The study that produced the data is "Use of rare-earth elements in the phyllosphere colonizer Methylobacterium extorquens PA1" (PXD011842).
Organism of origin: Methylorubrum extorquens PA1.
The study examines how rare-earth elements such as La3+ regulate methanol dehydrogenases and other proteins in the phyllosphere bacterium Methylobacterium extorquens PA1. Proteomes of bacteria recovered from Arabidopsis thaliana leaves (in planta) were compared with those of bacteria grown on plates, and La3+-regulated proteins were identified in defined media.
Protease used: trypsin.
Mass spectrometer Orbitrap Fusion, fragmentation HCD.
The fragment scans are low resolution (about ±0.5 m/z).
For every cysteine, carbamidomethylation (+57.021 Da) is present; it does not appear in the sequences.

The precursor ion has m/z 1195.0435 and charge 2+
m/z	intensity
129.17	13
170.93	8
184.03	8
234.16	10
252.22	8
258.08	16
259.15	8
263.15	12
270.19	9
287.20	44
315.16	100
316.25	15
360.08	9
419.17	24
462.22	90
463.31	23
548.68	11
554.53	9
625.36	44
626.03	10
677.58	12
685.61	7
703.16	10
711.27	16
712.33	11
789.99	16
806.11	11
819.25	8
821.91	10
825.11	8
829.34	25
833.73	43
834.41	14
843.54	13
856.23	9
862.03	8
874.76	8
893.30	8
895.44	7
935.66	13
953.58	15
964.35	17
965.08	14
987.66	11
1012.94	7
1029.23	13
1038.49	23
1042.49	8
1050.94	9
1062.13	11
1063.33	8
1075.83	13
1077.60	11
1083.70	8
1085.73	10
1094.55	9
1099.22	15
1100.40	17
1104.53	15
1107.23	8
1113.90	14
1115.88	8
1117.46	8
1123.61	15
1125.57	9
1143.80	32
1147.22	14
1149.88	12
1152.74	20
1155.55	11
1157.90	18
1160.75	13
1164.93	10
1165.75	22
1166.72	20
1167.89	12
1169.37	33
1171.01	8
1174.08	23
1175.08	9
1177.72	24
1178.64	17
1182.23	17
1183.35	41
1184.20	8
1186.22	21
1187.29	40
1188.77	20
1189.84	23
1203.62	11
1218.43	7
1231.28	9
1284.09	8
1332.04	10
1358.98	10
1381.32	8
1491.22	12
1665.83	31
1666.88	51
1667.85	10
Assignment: [+43.0058]-TGLFYVPTNHVCMDYEPFR, probability 90%
Theoretical neutral mass: 2388.0667 Da | Mass error: +2.4 ppm | Share of listed intensity explained: 30% | Backbone bonds with an ion: 8 of 18 | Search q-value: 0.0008 | Measured neutral mass: 2388.072 Da | Stretches of unproven order: T1-G2, P7-V11, C12-D14, Y15-E16, P17-R19
Matched peaks: 315.16 = b3 | 462.22 = b4 | 287.20 = a3 | 625.36 = b5 | 833.73 = y13++ | 1665.83 = y13 | 419.17 = y3 | 463.31 = b4 M+1 | 1186.22 = parent-H2O++ | 1100.40 = y8-NH3 | 711.27 = y5 | 1155.55 = b10-H2O | 1094.55 = y17++ | 1117.46 = y8 | 184.03 = b2-H2O